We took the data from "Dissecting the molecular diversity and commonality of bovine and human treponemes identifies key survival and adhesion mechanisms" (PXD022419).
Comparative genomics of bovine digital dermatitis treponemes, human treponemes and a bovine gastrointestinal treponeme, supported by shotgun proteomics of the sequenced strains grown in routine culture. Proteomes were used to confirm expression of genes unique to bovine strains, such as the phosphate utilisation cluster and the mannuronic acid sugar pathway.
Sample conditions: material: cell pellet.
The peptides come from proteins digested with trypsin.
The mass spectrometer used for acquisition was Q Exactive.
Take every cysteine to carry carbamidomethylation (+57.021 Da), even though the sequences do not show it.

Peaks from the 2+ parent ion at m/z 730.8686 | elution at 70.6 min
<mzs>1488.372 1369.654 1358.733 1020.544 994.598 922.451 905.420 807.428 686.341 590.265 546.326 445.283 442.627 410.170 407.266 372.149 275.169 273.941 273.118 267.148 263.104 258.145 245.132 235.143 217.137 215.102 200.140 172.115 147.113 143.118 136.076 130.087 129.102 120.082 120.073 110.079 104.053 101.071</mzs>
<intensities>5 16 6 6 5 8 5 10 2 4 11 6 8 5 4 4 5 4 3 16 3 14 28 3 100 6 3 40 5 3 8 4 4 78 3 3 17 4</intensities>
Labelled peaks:
217.14 a2
120.08 imm F
245.13 b2
104.05 imm M
258.15 y2-NH3
546.33 y5
807.43 y7
922.45 y8
445.28 y4
147.11 y1
410.17 internal FFD
275.17 y2
905.42 y8-NH3
130.09 y1-NH3
101.07 imm Q
129.10 y1-H2O
263.10 internal FD
273.12 internal NTG
Best match: MIFFDFNTGIQK
Confidence: 99%
Modified residues: none
Formula: C69H101N15O18S
Theoretical neutral mass: 1459.7170 Da
Matched intensity: 68%
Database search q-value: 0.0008
Protein match: Uncharacterized protein (HMPREF9195_01549, A0AA87NLC4)
Position in protein: 68-79
Precursor neutral mass: 1459.723 Da
Order not shown by the fragments: M1-I2, F6-N7, G9-I10